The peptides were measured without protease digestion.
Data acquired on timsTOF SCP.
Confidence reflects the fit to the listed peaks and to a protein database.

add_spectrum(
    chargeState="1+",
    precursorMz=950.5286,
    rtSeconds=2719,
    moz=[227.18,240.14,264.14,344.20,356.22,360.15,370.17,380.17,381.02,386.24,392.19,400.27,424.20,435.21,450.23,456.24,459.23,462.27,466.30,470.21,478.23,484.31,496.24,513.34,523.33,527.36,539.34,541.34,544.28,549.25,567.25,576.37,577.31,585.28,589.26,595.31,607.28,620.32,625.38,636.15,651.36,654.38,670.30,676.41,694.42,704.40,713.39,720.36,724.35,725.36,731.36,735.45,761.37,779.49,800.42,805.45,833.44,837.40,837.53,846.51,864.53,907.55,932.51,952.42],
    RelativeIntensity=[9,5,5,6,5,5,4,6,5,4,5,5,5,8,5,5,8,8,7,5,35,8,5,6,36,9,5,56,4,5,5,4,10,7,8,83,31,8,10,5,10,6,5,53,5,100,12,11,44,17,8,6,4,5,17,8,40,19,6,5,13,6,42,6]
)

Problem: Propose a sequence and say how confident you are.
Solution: LLEKGYEV - confident, 99%

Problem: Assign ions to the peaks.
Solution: 227.18 = b2+, 356.22 = b3+, 392.19 = y3-H2O+, 466.30 = b4-H2O+, 478.23 = internal-EKGY, 484.31 = b4+, 513.34 = a5+, 523.33 = b5-H2O+, 541.34 = b5+, 577.31 = y5-H2O+, 595.31 = y5+, 676.41 = a6+, 704.40 = b6+, 724.35 = y6+, 725.36 = y6+ M+1, 805.45 = a7+, 833.44 = b7+, 932.51 = precursor-H2O+

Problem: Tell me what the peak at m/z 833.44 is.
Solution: Peak m/z 833.44 -> b7+: the first 7 residues (LLEKGYE), charge 1+.

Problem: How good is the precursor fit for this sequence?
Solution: Taking 950.5193 as the calculated m/z, the error equals +9.8 ppm.

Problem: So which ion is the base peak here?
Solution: The signal at m/z 704.40 is annotated b6+: the first 6 residues (LLEKGY), charge 1+.

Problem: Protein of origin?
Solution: GDP-mannose 4,6 dehydratase (GMDS, O60547), residues 43 to 50.